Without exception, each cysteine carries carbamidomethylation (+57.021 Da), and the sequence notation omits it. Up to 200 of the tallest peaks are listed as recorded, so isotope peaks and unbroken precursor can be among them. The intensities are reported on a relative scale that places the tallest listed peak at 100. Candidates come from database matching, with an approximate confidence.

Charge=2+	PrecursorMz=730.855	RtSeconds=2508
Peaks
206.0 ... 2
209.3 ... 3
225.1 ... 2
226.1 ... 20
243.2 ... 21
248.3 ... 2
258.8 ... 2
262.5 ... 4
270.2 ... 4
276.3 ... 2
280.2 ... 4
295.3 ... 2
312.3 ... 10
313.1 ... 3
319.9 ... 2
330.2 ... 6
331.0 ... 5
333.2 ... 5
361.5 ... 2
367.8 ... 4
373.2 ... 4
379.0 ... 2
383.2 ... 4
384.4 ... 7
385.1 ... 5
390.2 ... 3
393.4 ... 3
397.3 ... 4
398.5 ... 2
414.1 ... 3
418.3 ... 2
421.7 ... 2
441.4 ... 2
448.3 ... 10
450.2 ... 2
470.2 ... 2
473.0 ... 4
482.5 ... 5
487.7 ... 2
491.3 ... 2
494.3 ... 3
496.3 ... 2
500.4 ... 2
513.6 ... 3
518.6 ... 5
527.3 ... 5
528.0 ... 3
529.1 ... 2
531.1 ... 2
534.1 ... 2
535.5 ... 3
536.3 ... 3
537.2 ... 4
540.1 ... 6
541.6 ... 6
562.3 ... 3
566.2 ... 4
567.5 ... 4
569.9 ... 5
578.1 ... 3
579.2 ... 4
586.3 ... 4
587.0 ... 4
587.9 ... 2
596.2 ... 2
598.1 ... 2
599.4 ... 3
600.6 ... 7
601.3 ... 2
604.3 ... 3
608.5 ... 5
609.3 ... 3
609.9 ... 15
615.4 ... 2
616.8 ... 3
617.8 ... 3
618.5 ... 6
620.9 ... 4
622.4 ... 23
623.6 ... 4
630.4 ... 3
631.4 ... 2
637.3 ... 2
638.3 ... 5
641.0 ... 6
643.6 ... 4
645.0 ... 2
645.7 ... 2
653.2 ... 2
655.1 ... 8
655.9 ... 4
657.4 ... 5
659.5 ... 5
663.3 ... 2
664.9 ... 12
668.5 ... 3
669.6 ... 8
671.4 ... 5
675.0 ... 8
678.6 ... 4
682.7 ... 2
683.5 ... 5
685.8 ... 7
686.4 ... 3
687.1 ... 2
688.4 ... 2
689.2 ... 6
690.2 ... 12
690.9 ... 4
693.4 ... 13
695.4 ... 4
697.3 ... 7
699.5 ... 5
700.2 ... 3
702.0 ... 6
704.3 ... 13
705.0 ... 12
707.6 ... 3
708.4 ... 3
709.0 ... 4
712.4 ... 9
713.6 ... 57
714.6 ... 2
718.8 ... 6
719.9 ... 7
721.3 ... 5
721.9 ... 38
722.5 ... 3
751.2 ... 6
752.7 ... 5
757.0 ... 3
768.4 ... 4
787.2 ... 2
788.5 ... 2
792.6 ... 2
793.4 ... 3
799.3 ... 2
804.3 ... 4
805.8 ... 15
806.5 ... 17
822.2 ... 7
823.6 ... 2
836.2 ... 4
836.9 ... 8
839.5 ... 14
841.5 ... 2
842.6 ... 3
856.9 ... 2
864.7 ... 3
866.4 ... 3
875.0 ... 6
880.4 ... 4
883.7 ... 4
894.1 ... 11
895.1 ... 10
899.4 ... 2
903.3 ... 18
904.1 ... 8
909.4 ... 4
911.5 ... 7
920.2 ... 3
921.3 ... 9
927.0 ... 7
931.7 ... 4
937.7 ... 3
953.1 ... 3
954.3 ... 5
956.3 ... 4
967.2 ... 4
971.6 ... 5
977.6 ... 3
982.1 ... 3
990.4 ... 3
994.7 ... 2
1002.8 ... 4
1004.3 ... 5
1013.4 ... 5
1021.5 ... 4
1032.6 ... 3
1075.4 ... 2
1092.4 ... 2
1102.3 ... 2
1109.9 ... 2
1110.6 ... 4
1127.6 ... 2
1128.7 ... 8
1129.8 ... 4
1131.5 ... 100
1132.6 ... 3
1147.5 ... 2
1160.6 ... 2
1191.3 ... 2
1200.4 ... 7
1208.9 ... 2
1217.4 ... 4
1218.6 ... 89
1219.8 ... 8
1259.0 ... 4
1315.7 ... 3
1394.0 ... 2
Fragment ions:
* 333.2 = y2
* 448.3 = y3
* 622.4 = y5
* 693.4 = y6
* 806.5 = y7
* 921.3 = y8
* 1131.5 = y10
* 1218.6 = y11
* 609.9 = y11(2+)
* 243.2 = b2
* 330.2 = b3
* 768.4 = b7
* 839.5 = b8
* 664.9 = y12-H2O(2+)
* 226.1 = b2-NH3
* 312.3 = b3-H2O
* 637.3 = b6-H2O
* 1110.6 = b11-H2O
* 721.9 = precursor-H2O(2+)
* 623.6 = y5 M+1
* 1132.6 = y10 M+1
* 1219.8 = y11 M+1
First choice: NQSPIN(deam)LASSDWK
Reliability: almost certain
Modifications: deamidation on N6
Calculated mass: 1459.6943 Da
Matched intensity: 35%
Observed mass: 1459.695 Da

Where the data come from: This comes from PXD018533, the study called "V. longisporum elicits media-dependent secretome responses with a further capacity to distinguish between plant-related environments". Derived from Verticillium longisporum. Sample conditions: strain: Vl43; material: culture supernatant (exoproteome); medium: simulated xylem medium; time: 4 days in test medium after 4 days pre-culture. The digest was prepared with trypsin. MS2 spectra: CID, acquired on LTQ Orbitrap Velos. The fragment scans are low resolution (about ±0.5 m/z).